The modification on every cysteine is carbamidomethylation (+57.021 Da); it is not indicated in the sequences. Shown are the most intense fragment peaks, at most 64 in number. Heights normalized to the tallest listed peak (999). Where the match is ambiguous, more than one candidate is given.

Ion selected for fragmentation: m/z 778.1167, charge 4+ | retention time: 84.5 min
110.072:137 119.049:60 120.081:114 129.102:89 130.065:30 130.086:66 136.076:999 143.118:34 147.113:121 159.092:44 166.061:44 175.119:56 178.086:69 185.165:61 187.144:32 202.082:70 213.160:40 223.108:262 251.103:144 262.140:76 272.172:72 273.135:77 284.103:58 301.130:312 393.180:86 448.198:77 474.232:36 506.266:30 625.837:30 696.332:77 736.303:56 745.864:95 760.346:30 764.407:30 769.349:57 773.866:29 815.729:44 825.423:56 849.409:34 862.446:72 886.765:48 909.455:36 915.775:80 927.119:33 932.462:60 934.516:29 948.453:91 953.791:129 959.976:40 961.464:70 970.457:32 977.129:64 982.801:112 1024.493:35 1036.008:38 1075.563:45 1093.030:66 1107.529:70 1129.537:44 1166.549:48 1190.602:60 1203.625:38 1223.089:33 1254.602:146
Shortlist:
1. YSNSNVIM[Oxidation]HETSQYHVQHLATFIMDK	99%
Mods: oxidation on M8; Molecular formula: C136H205N37O43S2; Calculated monoisotopic mass: 3108.4433 Da; Mass error: -1.8 ppm; Matched intensity: 66%; Source protein: Epidermal growth factor receptor kinase substrate 8-like protein 2 (EPS8L2, Q9H6S3); Position in protein: 39-64; Order not fixed by the main ion series: N5-V6, S12-V16, H18-L19, A20-F22
Annotated peaks: imm(H) 110.072; imm(F) 120.081; y1-H2O 129.102; y1-NH3 130.086; imm(Y) 136.076; y1 147.113; internal-VI-CO 185.165; internal-SN 202.082; internal-VI 213.160; a2 223.108; b2 251.103; y2 262.140; internal-YH-CO 273.135; internal-YH 301.130; y3 393.180; y4 506.266; precursor-NH3(4+) 773.866; y20(3+) 815.729; y7 825.423; y22(3+) 886.765; y15(2+) 909.455; y23(3+) 915.775; y24(3+) 953.791; y16(2+) 959.976; y25(3+) 982.801; y17(2+) 1024.493; y9 1075.563; y18(2+) 1093.030; y19(2+) 1166.549; y10 1203.625; y20(2+) 1223.089

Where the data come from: Organism: Homo sapiens. enzyme=trypsin. Fragmentation: HCD.